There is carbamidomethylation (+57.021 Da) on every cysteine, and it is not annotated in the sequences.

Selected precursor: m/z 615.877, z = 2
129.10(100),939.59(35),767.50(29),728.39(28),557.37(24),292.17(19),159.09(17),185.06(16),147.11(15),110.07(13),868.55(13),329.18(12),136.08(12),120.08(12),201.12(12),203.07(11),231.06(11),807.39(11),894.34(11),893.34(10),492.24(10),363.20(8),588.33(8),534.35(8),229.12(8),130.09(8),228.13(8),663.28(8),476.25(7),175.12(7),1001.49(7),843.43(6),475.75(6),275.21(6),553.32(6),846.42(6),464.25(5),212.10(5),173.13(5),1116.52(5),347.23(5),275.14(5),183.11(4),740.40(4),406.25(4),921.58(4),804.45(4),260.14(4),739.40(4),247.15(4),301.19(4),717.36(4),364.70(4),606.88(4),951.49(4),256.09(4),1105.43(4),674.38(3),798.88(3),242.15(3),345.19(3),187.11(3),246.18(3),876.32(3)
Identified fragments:
147.11  y1
246.18  y2
347.23  y3
557.37  y5
767.50  y7
868.55  y8
939.59  y9
534.35  y10^2+
292.17  b2
363.20  b3
464.25  b4
129.10  y1-18
130.09  y1-17
921.58  y9-18
275.14  b2-17
345.19  b3-18
329.18  b6-17^2+
301.19  internal KAT
136.08  imm Y
Ranked matches:
#1 YKATPIPITVK - 99%
Modified residues: none
Chemical formula: C59H99N13O15
Theoretical neutral mass: 1229.7384 Da
Intensity explained: 49%
Bonds covered: 8 of 10
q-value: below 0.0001
Protein match: Desmoglein-2 (Dsg2, O55111)
Protein's organism: Mus musculus
Order not fixed by the main ion series: P5-I6, P7-I8

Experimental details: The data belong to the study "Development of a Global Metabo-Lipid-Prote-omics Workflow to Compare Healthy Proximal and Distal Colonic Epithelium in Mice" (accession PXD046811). The sample is from Mus musculus. The sample: genotype: wild type; health: healthy. The proteins underwent trypsin digestion. The instrument in this experiment was Q Exactive HF-X; ions were fragmented by HCD.